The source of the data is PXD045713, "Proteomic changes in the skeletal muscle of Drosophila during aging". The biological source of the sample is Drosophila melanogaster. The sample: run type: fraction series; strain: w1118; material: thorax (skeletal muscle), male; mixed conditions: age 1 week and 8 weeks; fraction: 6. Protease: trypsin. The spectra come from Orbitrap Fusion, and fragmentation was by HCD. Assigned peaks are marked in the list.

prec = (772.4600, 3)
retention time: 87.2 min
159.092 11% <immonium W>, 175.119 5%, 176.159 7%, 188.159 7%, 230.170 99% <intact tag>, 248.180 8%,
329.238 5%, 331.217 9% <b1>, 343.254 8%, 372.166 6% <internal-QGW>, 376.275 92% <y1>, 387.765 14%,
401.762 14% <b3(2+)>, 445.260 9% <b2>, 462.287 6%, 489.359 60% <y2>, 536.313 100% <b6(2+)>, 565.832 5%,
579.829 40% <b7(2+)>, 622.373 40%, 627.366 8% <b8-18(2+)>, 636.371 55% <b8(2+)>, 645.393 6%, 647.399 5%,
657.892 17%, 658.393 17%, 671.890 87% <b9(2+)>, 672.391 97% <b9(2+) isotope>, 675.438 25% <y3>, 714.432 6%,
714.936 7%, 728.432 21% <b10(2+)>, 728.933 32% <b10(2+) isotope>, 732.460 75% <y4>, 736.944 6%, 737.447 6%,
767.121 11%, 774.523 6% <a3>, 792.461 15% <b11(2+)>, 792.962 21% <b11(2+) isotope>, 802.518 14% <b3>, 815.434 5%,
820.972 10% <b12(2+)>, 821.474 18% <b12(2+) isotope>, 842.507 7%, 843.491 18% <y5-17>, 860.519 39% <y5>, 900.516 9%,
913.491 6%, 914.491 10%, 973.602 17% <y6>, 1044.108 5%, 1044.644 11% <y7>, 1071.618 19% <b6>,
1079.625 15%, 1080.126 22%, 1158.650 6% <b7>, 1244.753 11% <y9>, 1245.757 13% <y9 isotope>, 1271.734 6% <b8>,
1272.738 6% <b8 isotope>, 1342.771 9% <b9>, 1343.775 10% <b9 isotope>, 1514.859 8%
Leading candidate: [+229.1629]-TNK[+229.1629]PGDSLAIQGWIK[+229.1629]
Certainty: almost certain
Other candidates: none
Modified residues: a TMT 6/10/11-plex tag on the N-terminus, a TMT 6/10/11-plex tag on K3 and a TMT 6/10/11-plex tag on K15
Error: -1.5 ppm
Share of listed intensity explained: 80%
Bond coverage: 12 of 14
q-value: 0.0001
Taxon: Drosophila melanogaster